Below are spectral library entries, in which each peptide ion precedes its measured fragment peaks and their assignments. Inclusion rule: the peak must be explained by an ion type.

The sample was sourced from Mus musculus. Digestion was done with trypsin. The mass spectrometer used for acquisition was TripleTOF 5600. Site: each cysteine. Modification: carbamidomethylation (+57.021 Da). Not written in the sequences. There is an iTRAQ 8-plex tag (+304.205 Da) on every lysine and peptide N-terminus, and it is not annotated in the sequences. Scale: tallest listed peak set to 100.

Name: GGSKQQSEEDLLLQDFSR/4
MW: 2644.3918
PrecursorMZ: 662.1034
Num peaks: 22
158.093 14 y1-NH3
175.119 36 y1
217.081 18 internal-SE
244.092 15 internal-QD
245.123 25 y2-NH3
262.150 13 y2
305.213 21 whole tag
362.233 24 b1
392.191 18 y3-NH3
409.217 85 y3
419.255 15 b2
469.789 16 b4²⁺
524.246 40 y4
635.278 16 y5-NH3
652.312 95 y5
748.358 12 y6-NH3
765.395 68 y6
878.460 37 y7
1066.635 34 b5
1194.700 28 b6
1654.833 100 b10
1767.928 21 b11
Confidence in the match: 0.99

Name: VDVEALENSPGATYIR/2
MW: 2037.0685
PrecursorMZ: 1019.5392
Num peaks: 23
175.117 13 y1
376.282 11 a1
404.279 69 b1
519.306 100 b2
618.380 23 b3
747.419 40 b4
760.407 15 y7-NH3
777.438 24 y7
818.465 20 b5
846.436 8 y8-H2O
864.462 16 y8
931.541 24 b6
961.485 8 y9-NH3
978.498 37 y9
1010.544 16 parent-H2O²⁺
1011.032 11 parent-NH3²⁺
1060.579 9 b7
1107.530 18 y10
1220.618 25 y11
1243.645 8 b9-H2O
1261.650 8 b9
1291.668 37 y12
1420.716 26 y13
Confidence in the match: 0.99